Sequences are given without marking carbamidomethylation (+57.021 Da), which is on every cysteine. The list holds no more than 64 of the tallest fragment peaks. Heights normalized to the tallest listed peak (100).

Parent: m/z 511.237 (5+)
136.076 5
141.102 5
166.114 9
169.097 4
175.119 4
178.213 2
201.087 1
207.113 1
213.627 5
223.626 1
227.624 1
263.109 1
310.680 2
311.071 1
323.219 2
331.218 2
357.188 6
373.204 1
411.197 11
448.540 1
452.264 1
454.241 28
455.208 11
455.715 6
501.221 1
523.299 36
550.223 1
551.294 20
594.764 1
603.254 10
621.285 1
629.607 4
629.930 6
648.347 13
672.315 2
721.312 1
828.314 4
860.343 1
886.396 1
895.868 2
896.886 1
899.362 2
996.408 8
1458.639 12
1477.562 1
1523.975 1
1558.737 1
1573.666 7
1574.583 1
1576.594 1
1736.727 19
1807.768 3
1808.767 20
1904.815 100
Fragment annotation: [(175.12, "y1"), (331.22, "y2"), (166.11, "y2²⁺"), (223.63, "y3²⁺"), (455.21, "y8²⁺"), (672.32, "y11²⁺"), (448.54, "y11³⁺"), (1458.64, "y12"), (1573.67, "y13"), (1736.73, "y14"), (1807.77, "y15"), (603.25, "y15³⁺"), (1904.82, "y16"), (201.09, "b2"), (357.19, "b3"), (454.24, "b4"), (227.62, "b4²⁺"), (551.29, "b5"), (648.35, "b6"), (373.20, "b7²⁺"), (721.31, "y12-NH3²⁺"), (895.87, "y15-NH3²⁺"), (523.30, "a5"), (141.10, "internal-PA-CO"), (169.10, "internal-PA"), (550.22, "internal-YDDR"), (136.08, "imm. Y")]
Possible identities:
* AERPPPPAYDDRYN[+0.9840]GYGGEDRR, probability 0.95
Modifications: deamidation on N14 | Elemental formula: C109H158N34O38 | Share of listed intensity explained: 77% | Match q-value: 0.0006 | Source protein: RNA-binding protein 4.1-like isoform X1 (LOC113504925, A0A7E5WR67) | Order not shown by the fragments: A1-E2, R12-N14, G15-E19

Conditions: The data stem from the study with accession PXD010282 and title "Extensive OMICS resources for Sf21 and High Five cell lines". Organisms in this study: Spodoptera frugiperda and Trichoplusia ni. Recorded for this sample: strain: High Five; material: cells; extract: tryptic peptides, high pH reversed-phase prefractionated; method: MaxQuant Andromeda peak list, HCD FTMS. Proteolytic enzyme: trypsin. Fragment peaks have been charge-reduced to 1+ wherever their charge could be determined.